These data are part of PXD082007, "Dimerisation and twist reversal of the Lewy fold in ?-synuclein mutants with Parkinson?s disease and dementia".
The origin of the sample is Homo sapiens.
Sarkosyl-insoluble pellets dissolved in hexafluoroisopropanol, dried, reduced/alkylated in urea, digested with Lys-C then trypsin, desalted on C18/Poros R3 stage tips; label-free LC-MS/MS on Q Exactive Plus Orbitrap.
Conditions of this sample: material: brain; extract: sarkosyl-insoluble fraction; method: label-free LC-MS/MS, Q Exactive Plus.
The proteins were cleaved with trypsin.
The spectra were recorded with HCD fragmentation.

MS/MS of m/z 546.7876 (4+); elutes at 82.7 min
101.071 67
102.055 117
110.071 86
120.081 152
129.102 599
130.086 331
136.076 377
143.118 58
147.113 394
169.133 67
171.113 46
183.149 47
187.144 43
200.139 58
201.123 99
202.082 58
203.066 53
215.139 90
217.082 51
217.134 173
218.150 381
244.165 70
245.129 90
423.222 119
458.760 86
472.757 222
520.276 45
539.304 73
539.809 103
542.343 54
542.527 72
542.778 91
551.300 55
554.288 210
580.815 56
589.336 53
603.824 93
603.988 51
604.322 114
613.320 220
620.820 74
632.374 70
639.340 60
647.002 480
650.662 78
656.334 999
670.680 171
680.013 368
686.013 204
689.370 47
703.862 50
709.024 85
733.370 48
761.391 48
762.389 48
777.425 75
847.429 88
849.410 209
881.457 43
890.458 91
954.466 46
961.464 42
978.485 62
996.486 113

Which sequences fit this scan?
RPRSAYNVYVAERFQEAK
Probability: 99%

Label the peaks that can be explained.
147.113 -> y1; 218.150 -> y2; 620.820 -> y10(2+); 423.222 -> b7(2+); 472.757 -> b8(2+); 554.288 -> b9(2+); 603.824 -> b10(2+); 639.340 -> b11(2+); 703.862 -> b12(2+); 613.320 -> b15(3+); 656.334 -> b16(3+); 680.013 -> b17(3+); 129.102 -> y1-H2O; 130.086 -> y1-NH3; 200.139 -> y2-H2O; 201.123 -> y2-NH3; 761.391 -> y6-NH3; 551.300 -> b5-NH3; 542.527 -> parent-NH3(4+); 143.118 -> internal-VA-CO; 171.113 -> internal-VA; 101.071 -> immonium Q; 102.055 -> immonium E; 120.081 -> immonium F; 136.076 -> immonium Y; 542.778 -> parent-NH3(4+) isotope; 604.322 -> b10(2+) isotope

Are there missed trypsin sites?
Missed cleavages: 2; C-terminal to R3 and R13.

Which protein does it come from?
Transcription factor A, mitochondrial (TFAM, Q00059), residues 157 to 174.